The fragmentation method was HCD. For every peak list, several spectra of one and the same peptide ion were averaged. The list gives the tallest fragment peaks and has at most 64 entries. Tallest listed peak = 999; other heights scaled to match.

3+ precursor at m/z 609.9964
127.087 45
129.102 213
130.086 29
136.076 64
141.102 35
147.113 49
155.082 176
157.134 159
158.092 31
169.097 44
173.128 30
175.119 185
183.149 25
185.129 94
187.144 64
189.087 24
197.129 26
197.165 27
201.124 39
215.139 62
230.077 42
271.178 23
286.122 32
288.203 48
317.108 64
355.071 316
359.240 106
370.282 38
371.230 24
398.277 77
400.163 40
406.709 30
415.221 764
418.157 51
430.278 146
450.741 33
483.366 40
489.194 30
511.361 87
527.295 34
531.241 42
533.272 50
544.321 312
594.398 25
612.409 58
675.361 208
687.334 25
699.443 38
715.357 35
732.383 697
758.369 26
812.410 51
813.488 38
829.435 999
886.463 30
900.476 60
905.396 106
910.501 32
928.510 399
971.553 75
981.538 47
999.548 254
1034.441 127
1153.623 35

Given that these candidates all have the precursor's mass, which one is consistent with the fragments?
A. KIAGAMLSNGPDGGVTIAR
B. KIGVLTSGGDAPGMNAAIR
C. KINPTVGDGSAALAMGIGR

Which one? B, KIGVLTSGGDAPGMNAAIR. Count of matched b and y ions: 4 for A, 19 for B and 2 for C.

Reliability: 99%
Peak identities: y1+ at 175.12, y2+ at 288.20, y3+ at 359.24, y4+ at 430.28, y5+ at 544.32, y6+ at 675.36, y7+ at 732.38, y8+ at 829.44, y8++ at 415.22, y9+ at 900.48, y9++ at 450.74, b4+ at 398.28, b5+ at 511.36, b6+ at 612.41, b7+ at 699.44, b9+ at 813.49, b10+ at 928.51, b11+ at 999.55, b13+ at 1153.62, y1-NH3+ at 158.09, y2-NH3+ at 271.18, y5-NH3+ at 527.30, y7-NH3+ at 715.36, y8-NH3+ at 812.41, y8-NH3++ at 406.71, b3-H2O++ at 141.10, b6-H2O+ at 594.40, b10-H2O+ at 910.50, b11-H2O+ at 981.54, a4+ at 370.28, a5+ at 483.37, a11+ at 971.55, int(PG-CO) at 127.09, int(PG) at 155.08, int(AI-CO) at 157.13, int(AP) at 169.10, int(AI) at 185.13, int(LT-CO) at 187.14, int(TS) at 189.09, int(LT-H2O) at 197.13, int(LT) at 215.14, int(GGD) at 230.08, int(PGM) at 286.12, int(SGGD) at 317.11, int(GVLT) at 371.23, int(PGMN) at 400.16